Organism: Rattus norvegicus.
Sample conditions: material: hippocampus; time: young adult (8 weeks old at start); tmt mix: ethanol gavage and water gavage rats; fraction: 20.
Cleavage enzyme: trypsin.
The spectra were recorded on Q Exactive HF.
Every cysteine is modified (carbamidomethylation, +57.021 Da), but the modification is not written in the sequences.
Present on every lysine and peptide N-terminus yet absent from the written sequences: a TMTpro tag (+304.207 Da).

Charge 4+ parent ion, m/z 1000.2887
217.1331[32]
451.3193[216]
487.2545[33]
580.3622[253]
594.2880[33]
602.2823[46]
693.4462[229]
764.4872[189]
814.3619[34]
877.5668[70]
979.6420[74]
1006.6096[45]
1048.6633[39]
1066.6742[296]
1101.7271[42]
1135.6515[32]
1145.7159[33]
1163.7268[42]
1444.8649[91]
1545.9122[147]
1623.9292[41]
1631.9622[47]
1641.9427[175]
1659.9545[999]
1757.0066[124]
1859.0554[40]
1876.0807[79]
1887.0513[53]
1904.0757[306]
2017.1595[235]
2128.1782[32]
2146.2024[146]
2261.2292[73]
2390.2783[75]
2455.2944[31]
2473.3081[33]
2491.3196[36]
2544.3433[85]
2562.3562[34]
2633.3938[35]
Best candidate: KLESPPPSTNPFLEDETAAETEELALEK, probability 0.99
Chemical formula: C159[13C]21H288N34[15N]6O60
Monoisotopic mass: 3997.1241 Da
Share of listed intensity explained: 95%
Protein match: Vacuolar protein sorting-associated protein 53 homolog (Vps53, A6HGU5)
Protein positions: 374-401
Marked peaks: {"y1+": 451.3193, "internal PFLE": 487.2545, "y2+": 580.3622, "internal PPPSTN": 594.2880, "internal PFLED": 602.2823, "y3+": 693.4462, "y4+": 764.4872, "y5+": 877.5668, "b3+": 979.6420, "y6+": 1006.6096, "b4-H2O+": 1048.6633, "b4+": 1066.6742, "y7+": 1135.6515, "b5-H2O+": 1145.7159, "b5+": 1163.7268, "b8+": 1444.8649, "b9+": 1545.9122, "a10+": 1631.9622, "b10-H2O+": 1641.9427, "b10+": 1659.9545, "b11+": 1757.0066, "a12+": 1876.0807, "b12-NH3+": 1887.0513, "b12+": 1904.0757, "b13+": 2017.1595, "b14-H2O+": 2128.1782, "b14+": 2146.2024, "b15+": 2261.2292, "b16+": 2390.2783, "b17-H2O+": 2473.3081, "b17+": 2491.3196, "b18-H2O+": 2544.3433, "b18+": 2562.3562, "b19+": 2633.3938}